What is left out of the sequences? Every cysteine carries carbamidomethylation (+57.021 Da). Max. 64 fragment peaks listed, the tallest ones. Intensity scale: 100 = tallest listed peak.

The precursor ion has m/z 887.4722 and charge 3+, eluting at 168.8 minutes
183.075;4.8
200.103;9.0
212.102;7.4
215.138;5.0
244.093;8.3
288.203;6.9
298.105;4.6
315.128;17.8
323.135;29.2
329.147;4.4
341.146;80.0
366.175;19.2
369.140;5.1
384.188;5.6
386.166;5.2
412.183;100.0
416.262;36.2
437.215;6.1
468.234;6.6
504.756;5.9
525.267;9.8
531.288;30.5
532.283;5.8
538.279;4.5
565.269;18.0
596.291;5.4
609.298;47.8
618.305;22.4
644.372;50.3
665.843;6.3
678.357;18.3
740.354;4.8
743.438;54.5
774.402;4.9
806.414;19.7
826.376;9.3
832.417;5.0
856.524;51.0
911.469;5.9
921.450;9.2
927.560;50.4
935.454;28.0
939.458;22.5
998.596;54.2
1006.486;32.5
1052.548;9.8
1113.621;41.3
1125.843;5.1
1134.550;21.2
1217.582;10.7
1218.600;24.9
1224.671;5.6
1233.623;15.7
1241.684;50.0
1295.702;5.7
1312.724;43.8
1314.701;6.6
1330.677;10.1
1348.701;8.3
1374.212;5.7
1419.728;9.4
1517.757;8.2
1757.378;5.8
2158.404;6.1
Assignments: {"y2 +LR": 288.203, "y3 +Q": 416.262, "y4 +D": 531.288, "y5 +L": 644.372, "y6 +V": 743.438, "y7 +L": 856.524, "y8 +A": 927.560, "y9 +A": 998.596, "y10 +D": 1113.621, "y11 +Q": 1241.684, "y12 +A": 1312.724, "b3 +DIH": 366.175, "b4 +A": 437.215, "b5 +Q": 565.269, "b6 +L": 678.357, "b7 +Q": 806.414, "b8 +E": 935.454, "b8++": 468.234, "b9 +A": 1006.486, "b10 +Q": 1134.550, "b11++ +T": 618.305, "b12 +L": 1348.701, "b13 +A": 1419.728, "b14++ +Q": 774.402, "y11-NH3": 1224.671, "y12-NH3": 1295.702, "b11-H2O": 1217.582, "b11-H2O++": 609.298, "b12-H2O": 1330.677, "b12-H2O++": 665.843, "internal-AQ": 200.103, "internal-TL": 215.138, "internal-QD": 244.093, "internal-AQD": 315.128, "internal-QEA": 329.147, "internal-AQDA": 386.166}
Best match: DIHAQLQEAQTLAQDAALVLDQLR
Probability: 0.99
Competing matches: none
Elemental formula: C114H190N34O39 | Calculated mass: 2659.3929 Da | Explained intensity: 67% | Cleavages seen: 20 of 23 | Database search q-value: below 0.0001 | Protein's organism: Mus musculus | Stretches of unproven order: D1-H3, L23-R24

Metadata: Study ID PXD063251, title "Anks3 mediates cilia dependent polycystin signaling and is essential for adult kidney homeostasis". The analysed material came from Mus musculus. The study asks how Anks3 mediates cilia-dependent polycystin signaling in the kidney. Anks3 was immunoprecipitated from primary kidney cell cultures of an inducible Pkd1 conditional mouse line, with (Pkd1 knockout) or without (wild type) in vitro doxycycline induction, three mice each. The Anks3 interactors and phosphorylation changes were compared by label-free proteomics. Experimental condition: strain: Pkd1 flox/flox; Pax8rtTA; TetOCre; material: primary kidney cell culture; extract: anti-Anks3 immunoprecipitate, 75 kDa gel band. The peptides result from digestion with trypsin. Note that the instrument was Q Exactive Plus.